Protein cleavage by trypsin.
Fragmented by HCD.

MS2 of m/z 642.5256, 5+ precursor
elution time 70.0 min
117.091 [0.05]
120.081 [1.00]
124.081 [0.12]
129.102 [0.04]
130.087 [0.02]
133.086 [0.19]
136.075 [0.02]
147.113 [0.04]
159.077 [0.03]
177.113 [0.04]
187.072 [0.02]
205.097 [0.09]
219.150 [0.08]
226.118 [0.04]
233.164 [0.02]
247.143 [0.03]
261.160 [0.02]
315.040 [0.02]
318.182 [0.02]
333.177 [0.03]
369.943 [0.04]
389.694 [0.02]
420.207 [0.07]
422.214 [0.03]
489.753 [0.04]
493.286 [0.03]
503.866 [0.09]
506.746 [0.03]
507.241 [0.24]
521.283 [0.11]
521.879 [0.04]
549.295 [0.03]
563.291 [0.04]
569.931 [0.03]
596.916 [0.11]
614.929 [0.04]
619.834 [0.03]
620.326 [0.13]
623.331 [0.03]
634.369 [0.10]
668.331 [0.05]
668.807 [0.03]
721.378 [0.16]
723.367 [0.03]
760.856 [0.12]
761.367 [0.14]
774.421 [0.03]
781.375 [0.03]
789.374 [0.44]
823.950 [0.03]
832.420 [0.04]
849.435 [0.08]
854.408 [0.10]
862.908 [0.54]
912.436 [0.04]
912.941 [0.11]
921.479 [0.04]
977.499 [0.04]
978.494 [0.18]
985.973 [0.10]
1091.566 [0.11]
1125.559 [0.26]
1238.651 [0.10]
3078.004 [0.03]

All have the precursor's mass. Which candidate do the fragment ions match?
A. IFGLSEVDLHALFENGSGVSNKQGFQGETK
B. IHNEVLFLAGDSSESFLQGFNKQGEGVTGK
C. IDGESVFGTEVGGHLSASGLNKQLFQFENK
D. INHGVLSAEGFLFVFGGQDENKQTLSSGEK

D; INHGVLSAEGFLFVFGGQDENKQTLSSGEK. Matched b and y ions per candidate: 3 for A, 1 for B, 2 for C and 24 for D.

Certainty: almost certain
Annotation:
147.11	y(1)
333.18	y(3)
420.21	y(4)
507.24	y(5)
620.33	y(6)
721.38	y(7)
849.44	y(8)
1091.57	y(10)
668.33	y(12)^2
760.86	y(14)^2
789.37	y(15)^2
862.91	y(16)^2
912.44	y(17)^2
985.97	y(18)^2
422.21	b(4)
521.28	b(5)
634.37	b(6)
921.48	b(9)
978.49	b(10)
489.75	b(10)^2
1125.56	b(11)
563.29	b(11)^2
1238.65	b(12)
619.83	b(12)^2
129.10	y(1)-18
130.09	y(1)-17
832.42	y(8)-17
854.41	y(16)-17^2
774.42	b(8)-18
493.29	a(5)
159.08	int SA
187.07	int EG
205.10	int GF
219.15	int FV-28
233.16	int FL-28
247.14	int FV
261.16	int FL
318.18	int GFL
120.08	immonium F